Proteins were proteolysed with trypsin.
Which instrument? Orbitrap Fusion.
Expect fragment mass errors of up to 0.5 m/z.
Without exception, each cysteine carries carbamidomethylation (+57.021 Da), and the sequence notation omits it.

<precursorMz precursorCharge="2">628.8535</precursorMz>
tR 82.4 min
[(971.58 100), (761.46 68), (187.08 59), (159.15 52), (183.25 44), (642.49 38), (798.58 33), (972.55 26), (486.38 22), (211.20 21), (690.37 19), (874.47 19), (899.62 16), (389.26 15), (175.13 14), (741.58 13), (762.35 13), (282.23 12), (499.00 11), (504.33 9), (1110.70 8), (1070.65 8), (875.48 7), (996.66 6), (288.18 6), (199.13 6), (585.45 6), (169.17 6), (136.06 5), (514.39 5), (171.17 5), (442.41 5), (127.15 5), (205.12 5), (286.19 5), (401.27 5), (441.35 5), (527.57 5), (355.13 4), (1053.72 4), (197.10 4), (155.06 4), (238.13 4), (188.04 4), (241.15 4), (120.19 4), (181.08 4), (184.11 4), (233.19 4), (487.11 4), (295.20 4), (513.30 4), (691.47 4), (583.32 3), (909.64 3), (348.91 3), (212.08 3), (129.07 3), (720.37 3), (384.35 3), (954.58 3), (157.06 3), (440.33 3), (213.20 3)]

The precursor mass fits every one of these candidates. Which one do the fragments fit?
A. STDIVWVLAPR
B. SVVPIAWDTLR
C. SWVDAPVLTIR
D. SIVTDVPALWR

Best fit: B
Totals of matched b and y ions: 3 for A, 13 for B, 5 for C and 5 for D.

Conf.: 99%
Matched peaks: 175.13 = y1; 288.18 = y2; 389.26 = y3; 504.33 = y4; 690.37 = y5; 761.46 = y6; 874.47 = y7; 971.58 = y8; 486.38 = y8 2+; 1070.65 = y9; 585.45 = y10 2+; 187.08 = b2; 286.19 = b3; 157.06 = y1-H2O; 954.58 = y8-NH3; 169.17 = b2-H2O; 691.47 = y5 M+1; 762.35 = y6 M+1; 875.48 = y7 M+1; 972.55 = y8 M+1